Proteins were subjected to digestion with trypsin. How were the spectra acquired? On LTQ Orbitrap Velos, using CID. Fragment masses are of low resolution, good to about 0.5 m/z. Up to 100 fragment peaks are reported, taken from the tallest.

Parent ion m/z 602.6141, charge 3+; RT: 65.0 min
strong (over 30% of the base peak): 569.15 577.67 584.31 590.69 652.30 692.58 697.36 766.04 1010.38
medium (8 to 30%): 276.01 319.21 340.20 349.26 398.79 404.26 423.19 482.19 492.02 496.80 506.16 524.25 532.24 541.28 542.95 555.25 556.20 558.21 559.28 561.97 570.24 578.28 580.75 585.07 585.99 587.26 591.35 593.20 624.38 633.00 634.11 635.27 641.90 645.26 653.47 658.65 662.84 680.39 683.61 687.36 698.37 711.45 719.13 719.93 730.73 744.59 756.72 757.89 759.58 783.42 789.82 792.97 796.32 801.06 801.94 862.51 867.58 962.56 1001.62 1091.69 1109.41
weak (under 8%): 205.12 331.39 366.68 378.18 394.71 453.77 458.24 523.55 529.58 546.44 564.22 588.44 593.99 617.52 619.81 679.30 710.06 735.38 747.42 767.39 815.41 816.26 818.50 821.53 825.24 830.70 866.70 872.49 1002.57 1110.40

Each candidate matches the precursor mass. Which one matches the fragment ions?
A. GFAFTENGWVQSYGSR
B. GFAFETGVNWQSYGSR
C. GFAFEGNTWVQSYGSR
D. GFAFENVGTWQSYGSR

Option: A; peptide: GFAFTENGWVQSYGSR. The matched b and y ions number 21 for A, 15 for B, 16 for C and 12 for D.

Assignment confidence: 99%
Assigned peaks: b2 205.12; b3 276.01; y3 319.21; y6++ 349.26; y7++ 398.79; b4 423.19; y4 482.19; y8++ 492.02; b5-H2O or b9++ 506.16; b5 524.25; b10++ 555.25; y5 569.15; y5 isotope 570.24; y10++ 577.67; y11++ 641.90; b12++ 662.84; y6-H2O 679.30; y12++ 692.58; y6 697.36; y6 isotope 698.37; b13-H2O++ 735.38; b13++ 744.59; y13++ 766.04; b7 767.39; y7 796.32; b15++ 816.26; b9 1010.38; b10 1109.41; b10 isotope 1110.40